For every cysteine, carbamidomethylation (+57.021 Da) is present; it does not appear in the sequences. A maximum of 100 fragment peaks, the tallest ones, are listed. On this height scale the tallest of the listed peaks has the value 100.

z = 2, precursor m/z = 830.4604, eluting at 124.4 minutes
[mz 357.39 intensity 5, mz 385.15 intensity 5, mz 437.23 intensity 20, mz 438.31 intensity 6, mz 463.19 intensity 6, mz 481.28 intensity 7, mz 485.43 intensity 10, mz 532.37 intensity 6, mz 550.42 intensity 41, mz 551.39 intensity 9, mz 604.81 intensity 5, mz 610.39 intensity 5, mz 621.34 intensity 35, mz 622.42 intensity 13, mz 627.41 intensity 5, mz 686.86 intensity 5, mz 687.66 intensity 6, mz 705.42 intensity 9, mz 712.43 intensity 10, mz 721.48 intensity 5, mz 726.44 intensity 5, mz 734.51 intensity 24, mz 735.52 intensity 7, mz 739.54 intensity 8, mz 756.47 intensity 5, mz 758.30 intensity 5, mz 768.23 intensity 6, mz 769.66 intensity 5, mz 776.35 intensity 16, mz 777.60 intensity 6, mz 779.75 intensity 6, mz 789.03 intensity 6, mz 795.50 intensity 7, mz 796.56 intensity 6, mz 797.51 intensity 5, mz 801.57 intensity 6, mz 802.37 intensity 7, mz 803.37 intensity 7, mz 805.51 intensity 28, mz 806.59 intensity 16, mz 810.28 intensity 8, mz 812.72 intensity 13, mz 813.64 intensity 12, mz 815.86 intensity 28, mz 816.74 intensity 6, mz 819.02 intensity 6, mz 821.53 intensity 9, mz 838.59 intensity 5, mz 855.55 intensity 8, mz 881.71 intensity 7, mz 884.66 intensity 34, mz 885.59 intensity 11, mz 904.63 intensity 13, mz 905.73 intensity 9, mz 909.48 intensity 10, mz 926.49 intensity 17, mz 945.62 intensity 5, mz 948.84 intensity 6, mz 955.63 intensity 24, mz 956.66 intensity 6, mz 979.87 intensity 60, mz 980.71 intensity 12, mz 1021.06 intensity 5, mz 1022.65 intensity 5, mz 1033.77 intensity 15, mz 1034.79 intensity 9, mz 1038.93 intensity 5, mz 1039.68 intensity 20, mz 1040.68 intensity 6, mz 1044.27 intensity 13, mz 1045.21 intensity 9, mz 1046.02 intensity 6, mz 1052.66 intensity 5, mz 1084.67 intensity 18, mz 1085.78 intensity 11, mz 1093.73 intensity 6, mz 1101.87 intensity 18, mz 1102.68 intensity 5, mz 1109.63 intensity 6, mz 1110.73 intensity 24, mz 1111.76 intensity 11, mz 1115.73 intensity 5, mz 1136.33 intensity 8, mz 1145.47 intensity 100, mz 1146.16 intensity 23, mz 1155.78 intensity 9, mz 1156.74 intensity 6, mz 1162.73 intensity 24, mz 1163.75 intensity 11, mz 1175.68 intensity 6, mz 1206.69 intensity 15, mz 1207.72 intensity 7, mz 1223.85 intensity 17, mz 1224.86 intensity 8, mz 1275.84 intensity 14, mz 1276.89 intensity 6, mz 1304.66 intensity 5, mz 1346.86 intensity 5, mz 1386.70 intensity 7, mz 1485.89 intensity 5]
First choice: AGNAALEEVALALYVR [99%]
Error: +4.3 ppm; Intensity explained: 45%; Bond coverage: 12 of 15; Protein: 2-isopropylmalate synthase (leuA, A6QIQ3); Position in protein: 236-251; Species: Staphylococcus aureus; Order not fixed by the main ion series: A1-A4
Assignments: 550.42: y4; 621.34: y5; 805.51: y7; 734.51: y6; 1110.73: b12; 1162.73: y10; 1039.68: b11; 437.23: y3; 1223.85: b13; 926.49: b10; 806.59: y7 isotope; 1206.69: b13-NH3; 1033.77: y9; 1275.84: y11; 622.42: y5 isotope; 904.63: y8; 1163.75: y10 isotope; 1111.76: b12 isotope; 909.48: b10-NH3; 551.39: y4 isotope; 905.73: y8 isotope; 821.53: precursor-H2O(2+); 1034.79: y9 isotope; 1224.86: b13 isotope; 855.55: b9; 739.54: b8-NH3; 735.52: y6 isotope; 1386.70: b14; 1207.72: b13-NH3 isotope; 481.28: b6-NH3; 1093.73: b12-NH3; 1276.89: y11 isotope; 1040.68: b11 isotope; 438.31: y3 isotope; 532.37: y4-H2O; 610.39: b7-NH3; 1346.86: y12; 756.47: b8; 1022.65: b11-NH3; 838.59: b9-NH3; 627.41: b7; 385.15: b5; 1485.89: b15; 357.39: a5

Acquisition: This one is from Staphylococcus aureus subsp. aureus str. Newman. Experimental condition: strain: Newman; material: cells; medium: chemically defined medium without methionine; treatment: methionine addition after methionine deprivation; dose: 10 mM methionine; time: 60 min after methionine addition; method: Orbitrap Elite, label-free. Cleaved with trypsin. These are CID spectra. The fragment scans are low resolution (about ±0.5 m/z).